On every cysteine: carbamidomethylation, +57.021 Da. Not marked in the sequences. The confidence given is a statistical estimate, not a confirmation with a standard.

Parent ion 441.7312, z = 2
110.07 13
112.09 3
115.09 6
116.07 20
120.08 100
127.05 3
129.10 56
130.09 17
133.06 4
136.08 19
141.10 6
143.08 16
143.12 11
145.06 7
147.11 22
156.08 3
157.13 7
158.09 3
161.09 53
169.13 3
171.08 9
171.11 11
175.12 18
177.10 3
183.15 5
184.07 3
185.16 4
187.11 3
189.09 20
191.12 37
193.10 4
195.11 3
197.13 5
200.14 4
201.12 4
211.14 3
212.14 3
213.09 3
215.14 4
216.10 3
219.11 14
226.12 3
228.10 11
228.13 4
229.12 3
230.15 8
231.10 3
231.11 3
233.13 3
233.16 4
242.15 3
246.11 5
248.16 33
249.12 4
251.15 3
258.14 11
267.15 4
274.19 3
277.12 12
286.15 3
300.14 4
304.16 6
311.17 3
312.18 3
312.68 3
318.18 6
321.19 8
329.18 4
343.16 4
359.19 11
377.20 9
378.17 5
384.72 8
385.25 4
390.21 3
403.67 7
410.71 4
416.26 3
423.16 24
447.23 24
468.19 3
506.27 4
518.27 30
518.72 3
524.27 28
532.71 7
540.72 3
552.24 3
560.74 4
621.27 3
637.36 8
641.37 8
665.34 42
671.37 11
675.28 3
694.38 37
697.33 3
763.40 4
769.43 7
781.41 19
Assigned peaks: 147.11: y1 +K | 248.16: y2 +T | 377.20: y3 +E | 524.27: y4 +F | 637.36: y5 +I | 694.38: y6 +G | 781.41: y7 +S | 189.09: b2 +TS | 246.11: b3 +G | 359.19: b4 +I | 506.27: b5 +F | 129.10: y1-18 | 130.09: y1-17 | 230.15: y2-18 | 763.40: y7-18 | 171.08: b2-18 | 228.10: b3-18 | 161.09: a2 | 258.14: int(SGI) | 318.18: int(GIF) | 378.17: int(FET) | 120.08: Imm-F
Plausible peptides:
1) TSGIFETK - 99%
PTMs: none
Molecular formula: C39H63N9O14
Precursor error: -1.8 ppm
Explained intensity: 46%
Bonds covered: 7 of 7
Protein match: Guanine nucleotide-binding protein G(s) subunit alpha isoforms short (GNAS, P04896)
Measured neutral mass: 881.448 Da
Specificity: one end was not made by the enzyme
Order not fixed by the main ion series: none

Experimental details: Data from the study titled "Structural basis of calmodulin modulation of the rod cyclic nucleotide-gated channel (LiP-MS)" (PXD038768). Organism(s): Bos taurus. Sample details: material: rod outer segment membranes. The protease used was trypsin. The instrument was Orbitrap Exploris 480, and the fragmentation method was HCD.